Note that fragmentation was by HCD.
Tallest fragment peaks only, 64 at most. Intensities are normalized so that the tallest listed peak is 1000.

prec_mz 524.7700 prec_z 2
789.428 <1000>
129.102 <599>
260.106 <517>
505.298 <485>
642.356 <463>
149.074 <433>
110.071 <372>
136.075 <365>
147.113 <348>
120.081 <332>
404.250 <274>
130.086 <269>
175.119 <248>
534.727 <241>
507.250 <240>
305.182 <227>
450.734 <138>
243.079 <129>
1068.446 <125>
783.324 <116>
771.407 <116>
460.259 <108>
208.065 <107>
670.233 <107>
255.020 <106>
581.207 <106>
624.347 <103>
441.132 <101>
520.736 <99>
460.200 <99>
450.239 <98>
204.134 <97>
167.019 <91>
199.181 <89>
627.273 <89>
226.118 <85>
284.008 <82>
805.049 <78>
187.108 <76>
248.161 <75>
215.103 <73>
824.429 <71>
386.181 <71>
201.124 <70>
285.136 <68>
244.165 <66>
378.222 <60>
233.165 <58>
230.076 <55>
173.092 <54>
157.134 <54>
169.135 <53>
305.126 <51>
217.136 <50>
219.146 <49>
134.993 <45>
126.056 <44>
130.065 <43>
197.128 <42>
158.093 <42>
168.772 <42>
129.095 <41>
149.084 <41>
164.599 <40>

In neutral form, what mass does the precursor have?
Neutral mass = 2 × (m/z − 1.00728) = 1047.525 Da.

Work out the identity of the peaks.
110.071 = Imm-H, 120.081 = Imm-F, 129.102 = y1-H2O, 130.086 = y1-NH3, 147.113 = y1, 201.124 = int TV, 243.079 = b2-NH3, 248.161 = y2, 260.106 = b2, 285.136 = int FH, 305.182 = y3, 386.181 = int FHT, 404.250 = y4, 450.239 = y8-H2O^2+, 450.734 = y8-NH3^2+, 505.298 = y5, 624.347 = y6-H2O, 627.273 = b5-H2O, 642.356 = y6, 789.428 = y7

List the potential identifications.
MQFHTVGTK
Confidence: 90%
Could also be: none close

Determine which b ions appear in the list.
b2.

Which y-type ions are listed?
y1, y2, y3, y4, y5, y6 and y7.